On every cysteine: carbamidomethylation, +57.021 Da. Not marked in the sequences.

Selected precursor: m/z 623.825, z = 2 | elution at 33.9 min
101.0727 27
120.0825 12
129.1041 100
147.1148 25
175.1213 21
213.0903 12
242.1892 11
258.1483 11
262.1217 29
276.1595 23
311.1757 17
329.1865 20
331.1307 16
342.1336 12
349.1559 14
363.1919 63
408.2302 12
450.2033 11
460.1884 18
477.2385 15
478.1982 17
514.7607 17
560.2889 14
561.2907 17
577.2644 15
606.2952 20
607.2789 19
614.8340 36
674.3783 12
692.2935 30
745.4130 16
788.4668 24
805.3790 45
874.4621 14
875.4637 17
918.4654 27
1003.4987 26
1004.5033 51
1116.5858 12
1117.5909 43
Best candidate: LSQIIDSNNDK
Confidence in the match: 99%
Runners-up: none
Molecular formula: C51H87N15O21; Calculated mass: 1245.6201 Da; Matched intensity: 34%; Cleavages seen: 5 of 10; Protein's organism: Carnobacterium maltaromaticum; Precursor neutral mass: 1245.635 Da; Stretches of unproven order: L1-Q3, S7-D10
Identified fragments: 101.0727 (Q immonium); 129.1041 (y1-H2O); 147.1148 (y1); 311.1757 (b3-H2O); 329.1865 (b3); 514.7607 (y9-H2O++); 577.2644 (y5); 692.2935 (y6); 805.3790 (y7); 918.4654 (y8)

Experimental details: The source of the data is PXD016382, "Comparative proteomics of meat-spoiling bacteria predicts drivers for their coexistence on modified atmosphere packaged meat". Sample details: material: bacterial cells; medium: meat simulation medium; time: exponential growth phase. Digestion: trypsin. Setup: Q Exactive HF-X, HCD.